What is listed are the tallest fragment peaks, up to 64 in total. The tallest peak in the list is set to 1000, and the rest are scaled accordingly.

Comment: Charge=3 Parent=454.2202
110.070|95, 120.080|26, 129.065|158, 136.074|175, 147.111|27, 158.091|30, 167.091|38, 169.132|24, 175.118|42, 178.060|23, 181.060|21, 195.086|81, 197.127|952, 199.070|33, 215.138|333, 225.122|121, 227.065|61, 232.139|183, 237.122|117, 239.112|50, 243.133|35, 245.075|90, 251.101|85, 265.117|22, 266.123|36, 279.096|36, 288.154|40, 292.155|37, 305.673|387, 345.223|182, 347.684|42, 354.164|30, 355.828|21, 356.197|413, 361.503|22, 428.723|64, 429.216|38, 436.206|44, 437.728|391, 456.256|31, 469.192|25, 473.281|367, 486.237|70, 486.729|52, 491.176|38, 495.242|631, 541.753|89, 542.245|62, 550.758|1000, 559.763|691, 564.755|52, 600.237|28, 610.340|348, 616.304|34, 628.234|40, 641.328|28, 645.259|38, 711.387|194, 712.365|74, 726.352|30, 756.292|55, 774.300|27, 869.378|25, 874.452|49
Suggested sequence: EIEDYTHQIGR
Reliability: almost certain, 99%
Modified residues: none; Chemical formula: C58H89N17O21; Precursor mass error: -2.3 ppm; Share of listed intensity explained: 75%; Cleavages seen: 10 of 10; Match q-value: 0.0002; Measured neutral mass: 1359.639 Da; Residues the ladder does not order: none
Fragment ions:
y1 175.118
y2 232.139
y3 345.223
y4 473.281
y5 610.340
y5 2+ 305.673
y6 711.387
y6 2+ 356.197
y7 874.452
y7 2+ 437.728
y8 2+ 495.242
y9 2+ 559.763
y10 2+ 616.304
b2 243.133
y1-NH3 158.091
y4-NH3 456.256
y6-NH3 2+ 347.684
y7-H2O 2+ 428.723
y7-NH3 2+ 429.216
y8-H2O 2+ 486.237
y8-NH3 2+ 486.729
y9-H2O 2+ 550.758
b2-H2O 225.122
b3-H2O 354.164
b4-H2O 469.192
a2 215.138
int ED-H2O 227.065
int YT-CO 237.122
int TH 239.112
int ED 245.075
int DY-CO 251.101
int YT 265.117
int HQ 266.123
int DY 279.096
imm H 110.070
imm Y 136.074

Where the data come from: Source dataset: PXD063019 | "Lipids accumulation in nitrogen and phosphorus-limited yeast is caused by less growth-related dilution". The study covers Yarrowia lipolytica and Rhodotorula toruloides. enzyme=trypsin. Fragmentation type: HCD.